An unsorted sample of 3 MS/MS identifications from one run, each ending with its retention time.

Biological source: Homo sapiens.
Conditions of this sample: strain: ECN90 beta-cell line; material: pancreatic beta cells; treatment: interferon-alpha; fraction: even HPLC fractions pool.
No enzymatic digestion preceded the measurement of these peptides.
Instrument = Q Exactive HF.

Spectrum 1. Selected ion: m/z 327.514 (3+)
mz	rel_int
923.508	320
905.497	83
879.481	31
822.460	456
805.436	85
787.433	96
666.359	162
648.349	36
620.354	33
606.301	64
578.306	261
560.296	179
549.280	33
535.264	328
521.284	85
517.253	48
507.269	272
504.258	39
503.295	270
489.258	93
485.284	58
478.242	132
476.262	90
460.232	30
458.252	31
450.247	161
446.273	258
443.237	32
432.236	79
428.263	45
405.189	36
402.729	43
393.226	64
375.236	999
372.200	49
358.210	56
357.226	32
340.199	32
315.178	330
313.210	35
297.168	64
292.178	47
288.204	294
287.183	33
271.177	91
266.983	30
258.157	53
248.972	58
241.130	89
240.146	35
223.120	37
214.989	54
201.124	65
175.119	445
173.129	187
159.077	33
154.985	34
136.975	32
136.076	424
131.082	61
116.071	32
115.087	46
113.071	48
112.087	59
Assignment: GTRYGASLR
Assignment confidence: high, 99%
Alternative assignments: none found
Peak annotations:
- y_1, 175.119
- y_2, 288.204
- y_3, 375.236
- y_4, 446.273
- y_5, 503.295
- y_6, 666.359
- y_7, 822.460
- y_8, 923.508
- b_2, 159.077
- b_3, 315.178
- b_4, 478.242
- b_5, 535.264
- b_6, 606.301
- y_2-NH3, 271.177
- y_3-H2O, 357.226
- y_3-NH3, 358.210
- y_4-H2O, 428.263
- y_5-H2O, 485.284
- y_6-H2O, 648.349
- y_7-NH3, 805.436
- y_7-H2O^2+, 402.729
- y_8-H2O, 905.497
- b_3-H2O, 297.168
- b_4-H2O, 460.232
- b_5-H2O, 517.253
- a_2, 131.082
- a_3, 287.183
- a_4, 450.247
- a_5, 507.269
- a_6, 578.306
- internal-SL-CO, 173.129
- internal-SL, 201.124
- internal-TR-H2O, 240.146
- internal-TR, 258.157
- imm. R-NH3, 112.087
- imm. Y, 136.076
Retention time: 28.2 min

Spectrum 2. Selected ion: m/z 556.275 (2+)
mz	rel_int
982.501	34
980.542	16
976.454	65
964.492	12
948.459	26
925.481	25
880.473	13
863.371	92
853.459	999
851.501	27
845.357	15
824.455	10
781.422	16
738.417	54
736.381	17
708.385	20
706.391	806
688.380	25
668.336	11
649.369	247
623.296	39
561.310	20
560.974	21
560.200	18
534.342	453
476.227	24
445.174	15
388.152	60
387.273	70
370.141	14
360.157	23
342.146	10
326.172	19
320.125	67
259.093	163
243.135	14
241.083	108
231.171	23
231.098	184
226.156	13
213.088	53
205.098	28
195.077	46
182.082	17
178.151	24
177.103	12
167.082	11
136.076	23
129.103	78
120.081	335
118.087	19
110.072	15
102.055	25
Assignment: EEFGDFRLV
Assignment confidence: high, 99%
Alternative assignments: none found
Peak annotations:
- y_1, 118.087
- y_2, 231.171
- y_3, 387.273
- y_4, 534.342
- y_5, 649.369
- y_6, 706.391
- y_7, 853.459
- y_8, 982.501
- b_2, 259.093
- y_6-H2O, 688.380
- y_8-H2O, 964.492
- b_2-H2O, 241.083
- b_3-H2O, 388.152
- b_4-H2O, 445.174
- b_5-H2O, 560.200
- b_7-H2O, 863.371
- b_8-H2O, 976.454
- a_1, 102.055
- a_2, 231.098
- internal-FG-CO, 177.103
- internal-FG, 205.098
- internal-FGD, 320.125
- internal-GDFR, 476.227
- imm. F, 120.081
Retention time: 75.0 min

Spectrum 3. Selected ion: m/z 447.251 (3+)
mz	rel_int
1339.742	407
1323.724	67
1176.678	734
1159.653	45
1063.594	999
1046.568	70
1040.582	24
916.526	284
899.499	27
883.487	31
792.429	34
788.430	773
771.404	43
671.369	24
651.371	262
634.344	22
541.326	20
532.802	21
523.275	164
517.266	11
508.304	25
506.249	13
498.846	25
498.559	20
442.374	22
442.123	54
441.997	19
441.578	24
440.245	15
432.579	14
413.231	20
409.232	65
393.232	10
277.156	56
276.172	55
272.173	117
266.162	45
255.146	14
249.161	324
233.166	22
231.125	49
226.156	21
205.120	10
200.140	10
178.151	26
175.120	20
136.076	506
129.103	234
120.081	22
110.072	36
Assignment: YLFKHKNHPR
Assignment confidence: high, 99%
Alternative assignments: none found
Peak annotations:
- y_1, 175.120
- y_2, 272.173
- y_3, 409.232
- y_3^2+, 205.120
- y_4, 523.275
- y_5, 651.371
- y_6, 788.430
- y_7, 916.526
- y_8, 1063.594
- y_9, 1176.678
- b_2, 277.156
- y_2-NH3, 255.146
- y_4-NH3, 506.249
- y_5-NH3, 634.344
- y_6-NH3, 771.404
- y_7-NH3, 899.499
- y_8-NH3, 1046.568
- y_9-NH3, 1159.653
- b_5-H2O, 671.369
- a_2, 249.161
- p-NH3^3+, 441.578
- p, 1339.742
- internal-KH, 266.162
- internal-FK, 276.172
- internal-FKH, 413.231
- internal-KHKN, 508.304
- internal-HKNH, 517.266
- internal-FKHK, 541.326
- imm. H, 110.072
- imm. F, 120.081
- imm. Y, 136.076
Retention time: 24.0 min